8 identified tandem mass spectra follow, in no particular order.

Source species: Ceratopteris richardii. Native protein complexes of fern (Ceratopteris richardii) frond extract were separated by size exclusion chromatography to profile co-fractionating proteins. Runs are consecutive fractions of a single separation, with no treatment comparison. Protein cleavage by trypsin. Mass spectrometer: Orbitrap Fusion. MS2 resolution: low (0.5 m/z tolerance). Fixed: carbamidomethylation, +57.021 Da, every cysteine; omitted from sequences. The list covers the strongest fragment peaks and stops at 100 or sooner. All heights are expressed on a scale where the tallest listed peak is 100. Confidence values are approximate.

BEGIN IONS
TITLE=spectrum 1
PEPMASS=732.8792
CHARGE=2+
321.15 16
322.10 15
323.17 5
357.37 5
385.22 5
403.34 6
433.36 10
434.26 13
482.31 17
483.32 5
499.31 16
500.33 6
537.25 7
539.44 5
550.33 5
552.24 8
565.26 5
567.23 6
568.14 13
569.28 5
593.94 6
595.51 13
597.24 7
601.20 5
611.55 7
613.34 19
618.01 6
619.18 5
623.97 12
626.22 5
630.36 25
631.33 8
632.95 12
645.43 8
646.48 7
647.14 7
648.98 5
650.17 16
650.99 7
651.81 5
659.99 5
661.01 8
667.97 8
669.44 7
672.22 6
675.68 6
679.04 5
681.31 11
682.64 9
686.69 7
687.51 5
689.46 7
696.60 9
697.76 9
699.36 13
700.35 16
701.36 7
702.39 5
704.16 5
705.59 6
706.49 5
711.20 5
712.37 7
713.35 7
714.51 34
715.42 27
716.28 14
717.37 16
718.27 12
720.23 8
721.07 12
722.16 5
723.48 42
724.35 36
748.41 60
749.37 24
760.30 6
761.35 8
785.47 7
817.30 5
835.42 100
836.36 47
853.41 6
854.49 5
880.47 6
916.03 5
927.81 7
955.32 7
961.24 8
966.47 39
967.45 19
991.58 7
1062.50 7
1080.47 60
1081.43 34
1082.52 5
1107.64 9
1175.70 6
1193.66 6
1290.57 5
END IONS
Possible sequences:
- LSALNMSPTFLDR [very strong]
Modifications: none; Mass error: -0.3 ppm; Share of listed intensity explained: 50%; Cleavages seen: 9 of 12; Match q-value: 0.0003
Labelled peaks: 403.34 [y3]; 482.31 [b5-NH3]; 483.32 [b5-NH3 iso1]; 499.31 [b5]; 500.33 [b5 iso1]; 550.33 [y4]; 613.34 [b6-NH3]; 623.97 [y11-H2O^2]; 630.36 [b6]; 631.33 [b6 iso1]; 632.95 [y11^2]; 699.36 [b7-H2O]; 700.35 [b7-NH3]; 701.36 [b7-NH3 iso1]; 717.37 [b7]; 723.48 [prec-H2O^2]; 748.41 [y6]; 749.37 [y6 iso1]; 835.42 [y7]; 836.36 [y7 iso1]; 966.47 [y8]; 967.45 [y8 iso1]; 1080.47 [y9]; 1081.43 [y9 iso1]; 1193.66 [y10]; 1290.57 [b12]

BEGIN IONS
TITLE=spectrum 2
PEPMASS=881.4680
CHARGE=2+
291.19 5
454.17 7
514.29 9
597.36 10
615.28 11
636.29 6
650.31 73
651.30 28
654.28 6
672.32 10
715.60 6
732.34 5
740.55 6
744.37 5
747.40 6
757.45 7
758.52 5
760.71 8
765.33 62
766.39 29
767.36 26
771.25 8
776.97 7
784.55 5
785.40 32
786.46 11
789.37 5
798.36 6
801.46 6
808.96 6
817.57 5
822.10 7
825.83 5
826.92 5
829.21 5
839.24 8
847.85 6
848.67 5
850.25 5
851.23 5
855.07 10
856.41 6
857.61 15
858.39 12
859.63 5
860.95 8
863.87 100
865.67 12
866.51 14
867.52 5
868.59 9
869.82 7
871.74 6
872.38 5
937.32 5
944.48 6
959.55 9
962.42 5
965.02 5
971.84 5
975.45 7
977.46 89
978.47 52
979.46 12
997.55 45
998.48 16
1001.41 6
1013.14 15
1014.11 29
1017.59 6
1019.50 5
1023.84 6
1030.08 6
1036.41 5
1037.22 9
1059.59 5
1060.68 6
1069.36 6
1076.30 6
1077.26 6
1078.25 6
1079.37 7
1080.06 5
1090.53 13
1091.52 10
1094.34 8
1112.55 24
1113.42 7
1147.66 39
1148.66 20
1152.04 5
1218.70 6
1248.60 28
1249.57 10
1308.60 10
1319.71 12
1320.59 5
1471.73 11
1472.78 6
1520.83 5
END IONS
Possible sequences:
- EIAEATGIVLDPVYSGK [very strong]
Modifications: none; Mass error: +1.0 ppm; Share of listed intensity explained: 57%; Cleavages seen: 10 of 16; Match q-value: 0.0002
Labelled peaks: 291.19 [y3]; 454.17 [y4]; 514.29 [b5]; 597.36 [b6-H2O]; 615.28 [b6]; 650.31 [y6]; 651.30 [y6 iso1]; 654.28 [b7-H2O]; 672.32 [b7]; 747.40 [y7-H2O]; 760.71 [y15^2]; 765.33 [y7]; 766.39 [y7 iso1]; 785.40 [b8]; 786.46 [b8 iso1]; 856.41 [a9]; 866.51 [b9-H2O]; 867.52 [b9-H2O iso1]; 959.55 [y9-H2O]; 977.46 [y9]; 978.47 [y9 iso1]; 997.55 [b10]; 998.48 [b10 iso1]; 1090.53 [y10]; 1091.52 [y10 iso1]; 1112.55 [b11]; 1113.42 [b11 iso1]; 1147.66 [y11]; 1148.66 [y11 iso1]; 1248.60 [y12]; 1249.57 [y12 iso1]; 1308.60 [b13]; 1319.71 [y13]; 1320.59 [y13 iso1]; 1471.73 [b14]; 1472.78 [b14 iso1]

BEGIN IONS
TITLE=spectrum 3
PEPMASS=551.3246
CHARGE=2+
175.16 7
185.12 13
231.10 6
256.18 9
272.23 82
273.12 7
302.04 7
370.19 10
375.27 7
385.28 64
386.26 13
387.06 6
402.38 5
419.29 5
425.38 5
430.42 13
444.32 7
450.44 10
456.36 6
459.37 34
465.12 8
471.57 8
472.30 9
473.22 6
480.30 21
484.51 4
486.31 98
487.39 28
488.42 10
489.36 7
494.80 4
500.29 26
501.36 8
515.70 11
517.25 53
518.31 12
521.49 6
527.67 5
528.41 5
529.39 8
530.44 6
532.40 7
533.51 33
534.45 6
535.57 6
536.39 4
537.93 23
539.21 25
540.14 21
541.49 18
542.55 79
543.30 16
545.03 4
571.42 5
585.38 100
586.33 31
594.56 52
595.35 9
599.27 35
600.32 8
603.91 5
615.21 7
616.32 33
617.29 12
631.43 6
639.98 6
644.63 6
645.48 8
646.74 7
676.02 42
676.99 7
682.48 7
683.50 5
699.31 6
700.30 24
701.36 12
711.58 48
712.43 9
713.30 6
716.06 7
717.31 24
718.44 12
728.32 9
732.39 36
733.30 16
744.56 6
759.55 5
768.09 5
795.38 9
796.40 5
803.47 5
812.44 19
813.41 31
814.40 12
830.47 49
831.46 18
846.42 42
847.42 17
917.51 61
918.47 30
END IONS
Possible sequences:
- ALANFVTLPR [very strong]
Modifications: none; Mass error: +0.4 ppm; Share of listed intensity explained: 64%; Cleavages seen: 8 of 9; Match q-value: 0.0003
Labelled peaks: 175.16 [y1]; 185.12 [b2]; 256.18 [b3]; 272.23 [y2]; 370.19 [b4]; 385.28 [y3]; 386.26 [y3 iso1]; 459.37 [y8^2]; 486.31 [y4]; 487.39 [y4 iso1]; 500.29 [b5-NH3]; 501.36 [b5-NH3 iso1]; 517.25 [b5]; 518.31 [b5 iso1]; 542.55 [prec-H2O^2]; 585.38 [y5]; 586.33 [y5 iso1]; 599.27 [b6-NH3]; 600.32 [b6-NH3 iso1]; 616.32 [b6]; 617.29 [b6 iso1]; 699.31 [b7-H2O]; 700.30 [b7-NH3]; 701.36 [b7-NH3 iso1]; 717.31 [b7]; 718.44 [b7 iso1]; 732.39 [y6]; 733.30 [y6 iso1]; 812.44 [b8-H2O]; 813.41 [b8-NH3]; 814.40 [b8-NH3 iso1]; 830.47 [b8]; 831.46 [b8 iso1]; 846.42 [y7]; 847.42 [y7 iso1]; 917.51 [y8]; 918.47 [y8 iso1]

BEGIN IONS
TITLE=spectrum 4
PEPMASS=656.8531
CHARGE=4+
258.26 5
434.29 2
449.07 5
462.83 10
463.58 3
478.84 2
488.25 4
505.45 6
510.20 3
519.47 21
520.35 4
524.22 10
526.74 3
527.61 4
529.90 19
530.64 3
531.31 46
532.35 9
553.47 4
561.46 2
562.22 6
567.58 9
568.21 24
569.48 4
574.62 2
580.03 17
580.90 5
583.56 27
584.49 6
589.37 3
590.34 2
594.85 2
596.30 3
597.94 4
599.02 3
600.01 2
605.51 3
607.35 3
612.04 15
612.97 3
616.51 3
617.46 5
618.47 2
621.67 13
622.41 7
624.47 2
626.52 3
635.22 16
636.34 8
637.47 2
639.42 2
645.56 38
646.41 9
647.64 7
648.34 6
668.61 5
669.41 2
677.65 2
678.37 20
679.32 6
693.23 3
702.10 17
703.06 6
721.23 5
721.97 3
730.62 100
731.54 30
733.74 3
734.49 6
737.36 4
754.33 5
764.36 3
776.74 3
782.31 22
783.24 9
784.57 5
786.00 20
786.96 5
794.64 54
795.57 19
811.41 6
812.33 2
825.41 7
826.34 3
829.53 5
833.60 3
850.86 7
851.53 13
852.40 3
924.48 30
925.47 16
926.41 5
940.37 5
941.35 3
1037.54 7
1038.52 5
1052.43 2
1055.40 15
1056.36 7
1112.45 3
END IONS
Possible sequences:
- VIHQEFGILQGLMTTVHATTATQK [very strong]
Modifications: none; Mass error: +1.6 ppm; Share of listed intensity explained: 46%; Cleavages seen: 9 of 23; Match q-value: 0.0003
Labelled peaks: 462.83 [b8^2]; 519.47 [b9^2]; 531.31 [y5-NH3]; 532.35 [y5-NH3 iso1]; 580.03 [y11^2]; 583.56 [b10^2]; 607.35 [b5]; 612.04 [b11^2]; 645.56 [y12^2]; 702.10 [y13^2]; 730.62 [y14^2]; 754.33 [b6]; 794.64 [y15^2]; 811.41 [b7]; 812.33 [b7 iso1]; 924.48 [b8]; 925.47 [b8 iso1]; 1037.54 [b9]; 1038.52 [b9 iso1]

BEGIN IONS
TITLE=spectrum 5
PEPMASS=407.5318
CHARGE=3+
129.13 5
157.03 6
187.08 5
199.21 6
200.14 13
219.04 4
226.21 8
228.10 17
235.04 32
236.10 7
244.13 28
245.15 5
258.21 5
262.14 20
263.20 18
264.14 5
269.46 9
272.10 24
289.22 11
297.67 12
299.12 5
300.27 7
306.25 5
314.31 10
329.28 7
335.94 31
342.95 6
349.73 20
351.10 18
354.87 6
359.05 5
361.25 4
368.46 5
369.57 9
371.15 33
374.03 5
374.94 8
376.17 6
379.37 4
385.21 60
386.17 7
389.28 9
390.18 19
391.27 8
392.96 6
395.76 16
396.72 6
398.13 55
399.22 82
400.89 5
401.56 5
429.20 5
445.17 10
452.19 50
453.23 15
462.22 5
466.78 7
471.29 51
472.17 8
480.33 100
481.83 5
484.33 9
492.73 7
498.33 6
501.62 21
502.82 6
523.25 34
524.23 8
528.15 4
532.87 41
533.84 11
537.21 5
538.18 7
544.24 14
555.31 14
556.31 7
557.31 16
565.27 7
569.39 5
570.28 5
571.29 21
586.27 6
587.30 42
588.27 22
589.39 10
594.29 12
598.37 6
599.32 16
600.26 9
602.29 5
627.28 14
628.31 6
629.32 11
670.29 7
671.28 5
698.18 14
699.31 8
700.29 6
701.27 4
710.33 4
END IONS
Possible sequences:
- GVDHFAAAYNR [very strong]
Modifications: none; Mass error: +0.1 ppm; Share of listed intensity explained: 25%; Cleavages seen: 6 of 10; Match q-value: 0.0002
Labelled peaks: 129.13 [a2]; 244.13 [a3]; 272.10 [b3]; 289.22 [y2]; 297.67 [y5^2]; 314.31 [b6^2]; 385.21 [b8^2]; 452.19 [y3]; 453.23 [y3 iso1]; 523.25 [y4]; 524.23 [y4 iso1]; 532.87 [y9^2]; 594.29 [y5]; 627.28 [b6]; 628.31 [b6 iso1]; 698.18 [b7]; 699.31 [b7 iso1]

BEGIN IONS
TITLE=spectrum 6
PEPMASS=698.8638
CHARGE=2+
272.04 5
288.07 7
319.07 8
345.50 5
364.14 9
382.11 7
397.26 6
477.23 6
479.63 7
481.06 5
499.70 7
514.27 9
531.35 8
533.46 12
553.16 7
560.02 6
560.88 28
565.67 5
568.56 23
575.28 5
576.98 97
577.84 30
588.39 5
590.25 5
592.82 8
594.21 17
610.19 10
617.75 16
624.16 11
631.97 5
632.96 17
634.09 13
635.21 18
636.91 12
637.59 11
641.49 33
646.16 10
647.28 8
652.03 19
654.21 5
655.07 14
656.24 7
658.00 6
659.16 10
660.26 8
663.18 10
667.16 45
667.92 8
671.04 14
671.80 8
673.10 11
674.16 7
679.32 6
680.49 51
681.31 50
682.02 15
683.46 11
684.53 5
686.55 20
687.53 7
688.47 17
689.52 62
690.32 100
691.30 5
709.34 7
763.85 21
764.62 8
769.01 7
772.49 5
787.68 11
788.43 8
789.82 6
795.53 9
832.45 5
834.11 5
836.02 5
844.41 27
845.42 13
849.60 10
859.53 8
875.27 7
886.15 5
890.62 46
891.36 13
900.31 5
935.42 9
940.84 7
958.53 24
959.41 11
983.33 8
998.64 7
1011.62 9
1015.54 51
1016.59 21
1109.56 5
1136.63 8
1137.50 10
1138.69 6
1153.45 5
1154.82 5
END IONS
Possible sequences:
- DEHGNGVTTVVLR [very strong]
Modifications: none; Mass error: +1.7 ppm; Share of listed intensity explained: 29%; Cleavages seen: 8 of 12; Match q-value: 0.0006
Labelled peaks: 288.07 [y2]; 364.14 [b3-H2O]; 382.11 [b3]; 553.16 [b5]; 576.98 [y11^2]; 610.19 [b6]; 641.49 [y12^2]; 688.47 [y6]; 689.52 [prec-H2O^2]; 709.34 [b7]; 787.68 [y7]; 844.41 [y8]; 845.42 [y8 iso1]; 958.53 [y9]; 959.41 [y9 iso1]; 1015.54 [y10]; 1016.59 [y10 iso1]; 1109.56 [b11]

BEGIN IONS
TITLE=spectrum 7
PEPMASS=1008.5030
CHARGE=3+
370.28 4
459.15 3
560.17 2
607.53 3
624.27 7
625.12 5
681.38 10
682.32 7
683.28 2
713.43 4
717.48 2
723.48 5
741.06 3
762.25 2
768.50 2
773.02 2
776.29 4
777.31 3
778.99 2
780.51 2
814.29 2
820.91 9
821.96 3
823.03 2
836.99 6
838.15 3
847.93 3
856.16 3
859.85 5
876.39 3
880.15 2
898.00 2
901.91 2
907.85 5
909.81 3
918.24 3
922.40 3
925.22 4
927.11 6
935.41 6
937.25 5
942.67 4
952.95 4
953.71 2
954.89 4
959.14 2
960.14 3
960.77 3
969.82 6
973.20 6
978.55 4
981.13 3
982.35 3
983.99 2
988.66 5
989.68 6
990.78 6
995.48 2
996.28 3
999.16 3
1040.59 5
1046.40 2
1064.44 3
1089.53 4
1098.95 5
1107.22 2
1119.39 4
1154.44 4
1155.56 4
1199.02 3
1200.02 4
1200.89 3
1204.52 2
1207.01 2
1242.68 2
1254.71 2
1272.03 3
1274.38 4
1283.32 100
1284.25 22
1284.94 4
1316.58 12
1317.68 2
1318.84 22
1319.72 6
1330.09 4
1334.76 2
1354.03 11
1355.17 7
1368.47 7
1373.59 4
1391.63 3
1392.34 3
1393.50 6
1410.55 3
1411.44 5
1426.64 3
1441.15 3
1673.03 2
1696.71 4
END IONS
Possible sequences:
- SGATAAPALSSEQTPTKPPLPSGDASGVESGR [strong]
Modifications: none; Mass error: +0.9 ppm; Share of listed intensity explained: 27%; Cleavages seen: 4 of 31; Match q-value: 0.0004
Labelled peaks: 459.15 [b6]; 927.11 [y19^2]; 1283.32 [y26^2]; 1318.84 [y27^2]; 1354.03 [y28^2]

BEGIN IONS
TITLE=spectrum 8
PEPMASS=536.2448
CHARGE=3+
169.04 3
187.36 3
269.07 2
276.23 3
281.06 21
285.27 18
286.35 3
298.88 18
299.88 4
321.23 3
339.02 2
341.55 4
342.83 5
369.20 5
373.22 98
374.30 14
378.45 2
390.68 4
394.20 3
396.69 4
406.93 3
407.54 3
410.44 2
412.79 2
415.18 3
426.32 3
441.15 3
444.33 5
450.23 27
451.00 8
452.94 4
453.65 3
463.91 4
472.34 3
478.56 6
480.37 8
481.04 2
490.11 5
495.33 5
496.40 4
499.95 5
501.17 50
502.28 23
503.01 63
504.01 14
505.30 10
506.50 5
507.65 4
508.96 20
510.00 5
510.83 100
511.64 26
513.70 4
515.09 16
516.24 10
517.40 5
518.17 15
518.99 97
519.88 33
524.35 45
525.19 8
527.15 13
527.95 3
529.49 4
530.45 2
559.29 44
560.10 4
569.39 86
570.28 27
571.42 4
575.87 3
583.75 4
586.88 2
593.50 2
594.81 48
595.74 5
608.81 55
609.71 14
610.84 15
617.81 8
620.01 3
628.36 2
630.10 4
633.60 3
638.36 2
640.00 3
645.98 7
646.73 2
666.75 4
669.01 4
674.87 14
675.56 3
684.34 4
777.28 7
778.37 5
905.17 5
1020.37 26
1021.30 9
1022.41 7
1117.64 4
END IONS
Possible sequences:
- EEQM(ox)NM(ox)KDPVPTR [very strong]
Modifications: oxidation on M4 and oxidation on M6; Mass error: -0.1 ppm; Share of listed intensity explained: 40%; Cleavages seen: 7 of 12; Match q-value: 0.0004
Labelled peaks: 276.23 [y2]; 285.27 [y5^2]; 373.22 [y3]; 374.30 [y3 iso1]; 450.23 [y11^3]; 472.34 [y4]; 510.83 [b8-H2O^2]; 559.29 [b9-H2O^2]; 569.39 [y5]; 570.28 [y5 iso1]; 608.81 [b10-H2O^2]; 610.84 [y10^2]; 674.87 [y11^2]; 684.34 [y6]; 1020.37 [b8-H2O]; 1021.30 [b8-H2O iso1]